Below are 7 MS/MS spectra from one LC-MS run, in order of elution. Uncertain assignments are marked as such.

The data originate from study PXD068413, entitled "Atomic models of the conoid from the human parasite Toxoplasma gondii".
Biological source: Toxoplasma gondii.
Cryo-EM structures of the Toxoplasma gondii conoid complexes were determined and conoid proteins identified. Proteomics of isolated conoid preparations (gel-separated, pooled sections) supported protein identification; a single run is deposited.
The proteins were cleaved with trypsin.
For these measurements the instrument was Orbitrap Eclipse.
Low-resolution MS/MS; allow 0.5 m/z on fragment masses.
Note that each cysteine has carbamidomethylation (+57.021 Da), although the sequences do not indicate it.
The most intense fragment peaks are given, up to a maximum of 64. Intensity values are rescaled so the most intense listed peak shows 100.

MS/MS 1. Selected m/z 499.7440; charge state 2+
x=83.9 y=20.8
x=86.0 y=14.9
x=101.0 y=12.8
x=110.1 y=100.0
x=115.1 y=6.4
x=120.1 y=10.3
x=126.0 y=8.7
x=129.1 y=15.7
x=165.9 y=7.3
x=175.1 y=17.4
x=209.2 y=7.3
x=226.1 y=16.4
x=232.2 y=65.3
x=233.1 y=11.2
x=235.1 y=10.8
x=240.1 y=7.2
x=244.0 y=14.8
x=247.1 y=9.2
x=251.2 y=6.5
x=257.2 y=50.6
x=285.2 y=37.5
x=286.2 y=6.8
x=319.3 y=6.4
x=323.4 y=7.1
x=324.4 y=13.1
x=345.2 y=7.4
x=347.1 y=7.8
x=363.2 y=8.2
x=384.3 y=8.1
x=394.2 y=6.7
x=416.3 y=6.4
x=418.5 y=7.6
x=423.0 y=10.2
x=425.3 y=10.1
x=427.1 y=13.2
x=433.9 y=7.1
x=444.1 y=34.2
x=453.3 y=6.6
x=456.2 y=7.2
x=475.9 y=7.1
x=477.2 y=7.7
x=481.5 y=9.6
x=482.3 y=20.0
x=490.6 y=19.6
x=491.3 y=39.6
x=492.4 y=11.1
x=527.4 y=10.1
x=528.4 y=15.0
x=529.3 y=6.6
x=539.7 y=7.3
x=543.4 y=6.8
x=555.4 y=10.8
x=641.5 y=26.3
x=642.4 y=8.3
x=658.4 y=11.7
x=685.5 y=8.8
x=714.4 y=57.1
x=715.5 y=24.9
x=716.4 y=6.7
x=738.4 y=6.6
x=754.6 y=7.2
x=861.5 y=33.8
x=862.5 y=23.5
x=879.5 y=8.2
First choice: HFGNVPN[+0.9840]GR (prob. 0.98)
Chemical formula: C43H63N15O13; Calculated monoisotopic mass: 997.4730 Da; Error: +0.5 ppm; Explained intensity: 39%
Ions assigned: 175.1 is y1; 232.2 is y2; 347.1 is y3; 444.1 is y4; 543.4 is y5; 714.4 is y7; 861.5 is y8; 285.2 is b2; 456.2 is b4; 555.4 is b5; 384.3 is b7^2; 257.2 is a2; 120.1 is imm F; 715.5 is y7 isotope; 862.5 is y8 isotope

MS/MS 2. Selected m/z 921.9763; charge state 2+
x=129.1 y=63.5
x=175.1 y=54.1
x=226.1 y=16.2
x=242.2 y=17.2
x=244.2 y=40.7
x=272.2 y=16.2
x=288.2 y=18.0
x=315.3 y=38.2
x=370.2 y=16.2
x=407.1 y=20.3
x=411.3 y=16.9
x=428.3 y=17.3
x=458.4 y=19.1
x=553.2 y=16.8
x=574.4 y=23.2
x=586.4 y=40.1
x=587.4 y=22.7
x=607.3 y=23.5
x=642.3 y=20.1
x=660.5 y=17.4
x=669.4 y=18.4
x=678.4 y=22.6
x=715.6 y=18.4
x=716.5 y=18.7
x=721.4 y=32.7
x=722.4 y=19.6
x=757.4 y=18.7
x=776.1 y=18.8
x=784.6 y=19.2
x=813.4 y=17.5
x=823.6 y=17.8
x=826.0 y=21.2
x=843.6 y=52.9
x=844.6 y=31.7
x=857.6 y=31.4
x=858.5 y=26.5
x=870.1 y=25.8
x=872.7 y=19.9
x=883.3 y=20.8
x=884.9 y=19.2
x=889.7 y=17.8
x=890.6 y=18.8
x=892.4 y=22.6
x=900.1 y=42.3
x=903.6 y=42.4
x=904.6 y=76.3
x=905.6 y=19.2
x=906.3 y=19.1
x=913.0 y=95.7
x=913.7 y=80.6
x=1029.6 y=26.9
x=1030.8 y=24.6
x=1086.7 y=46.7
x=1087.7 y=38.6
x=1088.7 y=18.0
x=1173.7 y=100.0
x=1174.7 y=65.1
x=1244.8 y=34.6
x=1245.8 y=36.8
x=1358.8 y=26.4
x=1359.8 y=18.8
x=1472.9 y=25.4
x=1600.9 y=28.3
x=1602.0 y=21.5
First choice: KLGANNASGGEGAEGAGLLR as its M+1 isotope (prob. 0.99)
Chemical formula: C75H128N26O28; Calculated monoisotopic mass: 1840.9391 Da; Explained intensity: 40%
Ions assigned: 175.1 is y1; 288.2 is y2; 458.4 is y4; 586.4 is y6; 715.6 is y7; 843.6 is y9; 1029.6 is y11; 1086.7 is y12; 1173.7 is y13; 1244.8 is y14; 1358.8 is y15; 1472.9 is y16; 1600.9 is y18; 857.6 is y19^2; 242.2 is b2; 370.2 is b4; 669.4 is b7; 721.4 is b17^2; 844.6 is y9 isotope; 1087.7 is y12 isotope; 1174.7 is y13 isotope; 1359.8 is y15 isotope; 1602.0 is y18 isotope

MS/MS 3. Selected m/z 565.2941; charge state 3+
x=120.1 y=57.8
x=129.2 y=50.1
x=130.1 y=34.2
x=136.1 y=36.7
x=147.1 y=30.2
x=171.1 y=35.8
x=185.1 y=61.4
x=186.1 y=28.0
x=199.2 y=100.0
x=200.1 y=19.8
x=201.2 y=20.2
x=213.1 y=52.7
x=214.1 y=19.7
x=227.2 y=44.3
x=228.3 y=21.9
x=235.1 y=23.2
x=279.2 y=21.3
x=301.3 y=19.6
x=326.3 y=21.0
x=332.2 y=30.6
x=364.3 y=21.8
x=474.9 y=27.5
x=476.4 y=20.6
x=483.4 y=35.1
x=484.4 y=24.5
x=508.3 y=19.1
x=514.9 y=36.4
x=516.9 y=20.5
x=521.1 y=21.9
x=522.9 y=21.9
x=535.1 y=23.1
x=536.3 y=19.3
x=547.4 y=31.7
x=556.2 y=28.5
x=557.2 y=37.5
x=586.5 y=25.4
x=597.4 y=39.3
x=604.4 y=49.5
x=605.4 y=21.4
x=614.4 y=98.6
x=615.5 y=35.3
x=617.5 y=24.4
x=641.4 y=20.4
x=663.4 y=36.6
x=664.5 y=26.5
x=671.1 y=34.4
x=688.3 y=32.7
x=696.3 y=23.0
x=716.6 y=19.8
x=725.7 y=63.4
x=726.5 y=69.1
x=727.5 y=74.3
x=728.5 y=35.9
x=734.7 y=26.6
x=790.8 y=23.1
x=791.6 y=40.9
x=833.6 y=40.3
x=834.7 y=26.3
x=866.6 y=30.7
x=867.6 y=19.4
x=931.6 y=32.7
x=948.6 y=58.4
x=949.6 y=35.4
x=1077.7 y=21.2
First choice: LLQDFEN[+0.9840]GLTDTAKK (prob. 0.95)
Chemical formula: C74H120N18O27; Calculated monoisotopic mass: 1692.8570 Da; Error: +2.0 ppm; Explained intensity: 27%
Ions assigned: 147.1 is y1; 663.4 is y6; 833.6 is y8; 948.6 is y9; 474.9 is y9^2; 1077.7 is y10; 734.7 is y13^2; 790.8 is y14^2; 227.2 is b2; 617.5 is b5; 129.2 is y1-18; 199.2 is a2; 120.1 is imm F; 834.7 is y8 isotope; 949.6 is y9 isotope

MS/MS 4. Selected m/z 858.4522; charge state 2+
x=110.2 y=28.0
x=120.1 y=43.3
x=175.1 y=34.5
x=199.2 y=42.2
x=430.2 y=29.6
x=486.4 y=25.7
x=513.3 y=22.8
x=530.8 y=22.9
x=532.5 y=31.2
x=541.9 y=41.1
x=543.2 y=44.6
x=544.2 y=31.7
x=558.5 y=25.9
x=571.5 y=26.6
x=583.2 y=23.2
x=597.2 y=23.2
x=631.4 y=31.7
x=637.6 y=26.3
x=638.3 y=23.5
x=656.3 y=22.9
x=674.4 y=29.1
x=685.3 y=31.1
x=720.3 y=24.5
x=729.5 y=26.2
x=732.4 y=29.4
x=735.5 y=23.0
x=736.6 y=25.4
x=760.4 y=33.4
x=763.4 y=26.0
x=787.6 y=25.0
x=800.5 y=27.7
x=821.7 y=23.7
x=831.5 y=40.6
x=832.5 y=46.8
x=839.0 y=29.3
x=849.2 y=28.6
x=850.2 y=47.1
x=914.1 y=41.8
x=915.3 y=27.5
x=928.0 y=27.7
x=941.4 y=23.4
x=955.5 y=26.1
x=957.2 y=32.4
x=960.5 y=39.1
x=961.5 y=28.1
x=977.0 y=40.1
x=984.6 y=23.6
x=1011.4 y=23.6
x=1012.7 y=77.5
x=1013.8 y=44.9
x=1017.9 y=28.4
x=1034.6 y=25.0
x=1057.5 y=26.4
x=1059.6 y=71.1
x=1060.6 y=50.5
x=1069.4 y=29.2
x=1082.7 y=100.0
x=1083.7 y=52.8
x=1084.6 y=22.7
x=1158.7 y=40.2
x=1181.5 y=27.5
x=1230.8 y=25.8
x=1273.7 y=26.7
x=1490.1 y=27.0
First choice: LLSGDAVVEASELQQR as its M+1 isotope (prob. 0.99)
Chemical formula: C72H123N21O27; Calculated monoisotopic mass: 1713.8897 Da; Explained intensity: 24%
Ions assigned: 175.1 is y1; 760.4 is y6; 831.5 is y7; 960.5 is y8; 1059.6 is y9; 1158.7 is y10; 486.4 is b5; 656.3 is b7; 955.5 is b10; 638.3 is b7-18; 199.2 is a2; 849.2 is precursor-18^2; 961.5 is y8 isotope; 1060.6 is y9 isotope

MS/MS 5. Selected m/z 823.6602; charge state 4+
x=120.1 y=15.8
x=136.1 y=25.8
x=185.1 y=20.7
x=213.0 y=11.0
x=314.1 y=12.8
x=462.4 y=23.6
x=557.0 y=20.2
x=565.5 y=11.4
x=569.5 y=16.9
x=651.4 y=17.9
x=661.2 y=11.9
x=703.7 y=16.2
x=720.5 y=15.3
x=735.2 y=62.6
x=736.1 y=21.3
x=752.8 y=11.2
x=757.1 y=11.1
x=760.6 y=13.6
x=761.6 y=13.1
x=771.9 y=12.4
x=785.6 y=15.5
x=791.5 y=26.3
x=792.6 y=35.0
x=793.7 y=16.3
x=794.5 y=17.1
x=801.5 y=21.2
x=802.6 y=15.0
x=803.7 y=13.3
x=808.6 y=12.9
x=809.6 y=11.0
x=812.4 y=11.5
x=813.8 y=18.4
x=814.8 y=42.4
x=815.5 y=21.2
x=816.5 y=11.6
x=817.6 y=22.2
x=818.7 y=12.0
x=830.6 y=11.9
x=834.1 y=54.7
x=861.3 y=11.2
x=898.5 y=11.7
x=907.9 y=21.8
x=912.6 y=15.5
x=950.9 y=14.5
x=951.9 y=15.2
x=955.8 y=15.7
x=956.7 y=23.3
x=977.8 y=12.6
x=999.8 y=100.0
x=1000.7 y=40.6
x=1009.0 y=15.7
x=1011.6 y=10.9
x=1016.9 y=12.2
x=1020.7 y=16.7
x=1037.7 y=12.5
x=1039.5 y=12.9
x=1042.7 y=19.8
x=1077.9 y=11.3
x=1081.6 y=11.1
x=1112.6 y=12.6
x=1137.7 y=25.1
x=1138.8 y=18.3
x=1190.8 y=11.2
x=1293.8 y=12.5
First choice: VPPPAPPPM[+15.9949]ETYPSFPTPPHPGAPGPAGPNFR as its M+1 isotope (prob. 0.90)
Chemical formula: C154H220N38O41S; Calculated monoisotopic mass: 3289.6019 Da; Explained intensity: 40%
Ions assigned: 815.5 is y8; 912.6 is y9; 1137.7 is y12; 569.5 is y12^2; 735.2 is y15^2; 785.6 is y16^2; 834.1 is y17^2; 907.9 is y18^2; 999.8 is y20^2; 462.4 is b5; 1293.8 is b12; 1009.0 is b19^2; 1077.9 is b20^2; 1011.6 is b10-18; 1112.6 is b11-18; 120.1 is imm F; 136.1 is imm Y; 816.5 is y8 isotope; 1138.8 is y12 isotope

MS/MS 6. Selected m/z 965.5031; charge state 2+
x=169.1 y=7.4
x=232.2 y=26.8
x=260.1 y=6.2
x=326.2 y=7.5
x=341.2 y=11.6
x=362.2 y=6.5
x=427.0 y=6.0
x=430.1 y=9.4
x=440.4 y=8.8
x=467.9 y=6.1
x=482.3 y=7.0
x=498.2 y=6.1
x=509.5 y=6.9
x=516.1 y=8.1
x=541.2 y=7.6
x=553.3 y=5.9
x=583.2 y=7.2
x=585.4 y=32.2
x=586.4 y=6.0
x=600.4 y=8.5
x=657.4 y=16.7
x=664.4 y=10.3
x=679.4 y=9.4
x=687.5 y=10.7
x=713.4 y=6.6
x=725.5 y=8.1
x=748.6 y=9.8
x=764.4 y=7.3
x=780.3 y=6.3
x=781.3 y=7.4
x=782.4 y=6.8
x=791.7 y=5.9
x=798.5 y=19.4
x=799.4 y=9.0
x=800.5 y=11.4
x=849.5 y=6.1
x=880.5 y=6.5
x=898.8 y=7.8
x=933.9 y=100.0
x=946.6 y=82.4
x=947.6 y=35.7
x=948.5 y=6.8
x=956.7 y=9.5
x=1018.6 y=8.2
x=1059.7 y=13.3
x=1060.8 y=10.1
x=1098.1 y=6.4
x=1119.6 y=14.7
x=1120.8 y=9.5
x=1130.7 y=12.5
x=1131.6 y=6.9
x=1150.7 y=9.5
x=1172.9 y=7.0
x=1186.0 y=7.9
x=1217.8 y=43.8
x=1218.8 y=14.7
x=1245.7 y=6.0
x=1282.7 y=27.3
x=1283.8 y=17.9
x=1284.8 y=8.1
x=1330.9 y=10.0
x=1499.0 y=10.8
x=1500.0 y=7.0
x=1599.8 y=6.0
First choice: CVN[+0.9840]GPALSAIPTYPVEIK (prob. 0.95)
Chemical formula: C87H140N20O27S; Calculated monoisotopic mass: 1928.9918 Da; Error: -0.1 ppm; Explained intensity: 44%
Ions assigned: 585.4 is y5; 748.6 is y6; 849.5 is y7; 946.6 is y8; 1059.7 is y9; 1130.7 is y10; 1217.8 is y11; 1330.9 is y12; 1499.0 is y14; 600.4 is b6; 713.4 is b7; 800.5 is b8; 583.2 is b6-17; 232.2 is a2; 956.7 is precursor-18^2; 586.4 is y5 isotope; 947.6 is y8 isotope; 1060.8 is y9 isotope; 1131.6 is y10 isotope; 1218.8 is y11 isotope; 1500.0 is y14 isotope

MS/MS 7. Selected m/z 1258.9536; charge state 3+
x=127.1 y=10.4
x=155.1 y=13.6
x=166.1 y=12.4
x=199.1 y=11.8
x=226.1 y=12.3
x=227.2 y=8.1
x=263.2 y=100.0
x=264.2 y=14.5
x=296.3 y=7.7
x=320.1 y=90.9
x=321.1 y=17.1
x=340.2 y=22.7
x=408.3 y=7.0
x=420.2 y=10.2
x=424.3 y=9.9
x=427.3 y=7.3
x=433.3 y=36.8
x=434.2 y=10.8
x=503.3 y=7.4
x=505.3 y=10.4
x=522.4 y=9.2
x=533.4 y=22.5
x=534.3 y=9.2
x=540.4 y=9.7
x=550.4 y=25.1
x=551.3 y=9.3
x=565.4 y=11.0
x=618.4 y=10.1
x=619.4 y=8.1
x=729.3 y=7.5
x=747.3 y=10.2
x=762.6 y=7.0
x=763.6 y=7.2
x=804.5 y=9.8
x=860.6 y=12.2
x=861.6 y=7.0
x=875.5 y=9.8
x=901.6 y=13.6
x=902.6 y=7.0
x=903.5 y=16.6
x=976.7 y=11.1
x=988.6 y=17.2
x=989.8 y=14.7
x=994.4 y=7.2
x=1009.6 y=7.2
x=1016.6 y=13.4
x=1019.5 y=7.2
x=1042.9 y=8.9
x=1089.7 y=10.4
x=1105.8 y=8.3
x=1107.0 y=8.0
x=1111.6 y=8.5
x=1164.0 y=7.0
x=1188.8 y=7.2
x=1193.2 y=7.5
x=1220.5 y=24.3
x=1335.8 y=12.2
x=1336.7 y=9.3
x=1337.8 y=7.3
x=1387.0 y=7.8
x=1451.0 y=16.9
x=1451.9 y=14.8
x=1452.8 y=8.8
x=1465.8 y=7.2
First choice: not identified